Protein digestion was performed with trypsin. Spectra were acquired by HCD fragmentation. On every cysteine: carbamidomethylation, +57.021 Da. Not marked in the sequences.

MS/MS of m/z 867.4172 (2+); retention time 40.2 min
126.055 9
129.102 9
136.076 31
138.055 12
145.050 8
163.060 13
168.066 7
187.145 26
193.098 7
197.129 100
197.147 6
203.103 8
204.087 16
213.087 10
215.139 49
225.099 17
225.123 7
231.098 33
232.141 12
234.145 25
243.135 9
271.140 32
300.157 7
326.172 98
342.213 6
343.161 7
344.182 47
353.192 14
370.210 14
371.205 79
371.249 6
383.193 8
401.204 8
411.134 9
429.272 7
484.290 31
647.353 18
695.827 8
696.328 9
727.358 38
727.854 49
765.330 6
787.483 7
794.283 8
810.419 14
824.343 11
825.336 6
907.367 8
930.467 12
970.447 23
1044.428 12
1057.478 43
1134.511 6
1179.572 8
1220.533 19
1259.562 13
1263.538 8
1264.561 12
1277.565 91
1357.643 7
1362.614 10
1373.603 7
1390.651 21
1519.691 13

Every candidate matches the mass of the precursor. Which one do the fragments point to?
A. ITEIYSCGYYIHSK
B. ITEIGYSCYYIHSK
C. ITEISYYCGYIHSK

Choice B, ITEIGYSCYYIHSK. Totals of matched b and y ions: 11 for A, 14 for B and 10 for C.

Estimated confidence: 0.99
Peaks accounted for: 234.145 is y2 +SK, 371.205 is y3 +H, 484.290 is y4 +I, 647.353 is y5 +Y, 810.419 is y6 +Y, 970.447 is y7 +C, 1057.478 is y8 +S, 1220.533 is y9 +Y, 1277.565 is y10 +G, 1390.651 is y11 +I, 695.827 is y11^2, 1519.691 is y12 +E, 215.139 is b2 +IT, 344.182 is b3 +E, 129.102 is y1-H2O, 353.192 is y3-H2O, 1259.562 is y10-H2O, 197.129 is b2-H2O, 326.172 is b3-H2O, 187.145 is a2, 203.103 is TE-CO internal, 213.087 is TE-H2O internal, 225.099 is HS internal, 225.123 is EI-H2O internal, 231.098 is TE internal, 243.135 is EI internal, 300.157 is EIG internal, 401.204 is TEIG internal, 411.134 is YSC internal, 136.076 is immonium Y, 696.328 is y11^2+i